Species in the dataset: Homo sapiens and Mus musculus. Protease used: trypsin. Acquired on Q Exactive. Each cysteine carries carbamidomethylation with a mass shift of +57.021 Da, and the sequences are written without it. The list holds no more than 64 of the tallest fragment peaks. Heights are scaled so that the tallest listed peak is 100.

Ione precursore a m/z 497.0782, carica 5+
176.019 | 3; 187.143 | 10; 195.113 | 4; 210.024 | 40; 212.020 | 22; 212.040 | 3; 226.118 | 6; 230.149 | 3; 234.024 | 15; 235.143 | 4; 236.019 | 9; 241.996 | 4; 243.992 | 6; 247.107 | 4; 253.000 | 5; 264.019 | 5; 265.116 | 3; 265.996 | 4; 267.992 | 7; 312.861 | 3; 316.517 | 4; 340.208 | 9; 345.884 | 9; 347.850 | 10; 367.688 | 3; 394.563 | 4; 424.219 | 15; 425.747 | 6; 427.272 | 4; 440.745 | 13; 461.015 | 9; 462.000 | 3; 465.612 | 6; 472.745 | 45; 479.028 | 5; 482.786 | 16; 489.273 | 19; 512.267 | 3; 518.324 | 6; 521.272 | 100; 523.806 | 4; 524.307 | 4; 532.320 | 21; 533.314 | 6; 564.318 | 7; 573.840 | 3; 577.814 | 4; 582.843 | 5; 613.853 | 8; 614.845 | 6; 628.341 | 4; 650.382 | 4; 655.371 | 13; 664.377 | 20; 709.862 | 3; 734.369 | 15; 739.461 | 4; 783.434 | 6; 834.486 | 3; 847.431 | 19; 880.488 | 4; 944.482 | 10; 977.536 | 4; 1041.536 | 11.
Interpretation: TKGRPKAPQVYTIPPPKEQM[+15.9949]AK (good)
Mods: oxidation on M20
Elemental formula: C111H185N31O31S
Mass error: -1.1 ppm
Explained intensity: 60%
Bond coverage: 9 of 21
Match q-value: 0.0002
Precursor neutral mass: 2480.355 Da
Order taken from the database: T1-K2, G3-A7, P8-Q9, P16-K22
Peaks accounted for:
ion	m/z
y9 2+	521.272
y8 2+	472.745
b10 2+	532.320
b12 2+	664.377
y7	847.431
y9-CH4SO 2+	489.273
b9 2+	482.786
y7 2+	424.219
b12-H2O 2+	655.371
y8-CH4SO 2+	440.745
y9	1041.536
y8	944.482
y9 3+	347.850
b11 2+	613.853
y7-CH4SO	783.434
internal PQ	226.118
y8-CH4SO	880.488
b10-NH3 2+ M+1	524.307
b10-NH3 2+	523.806
internal PP	195.113
y11 2+	628.341
y9-CH4SO	977.536
y10 2+	577.814
internal YT-H2O	247.107
b7	739.461
b2	230.149
y12 2+	709.862
internal YT	265.116
y9-H2O 2+	512.267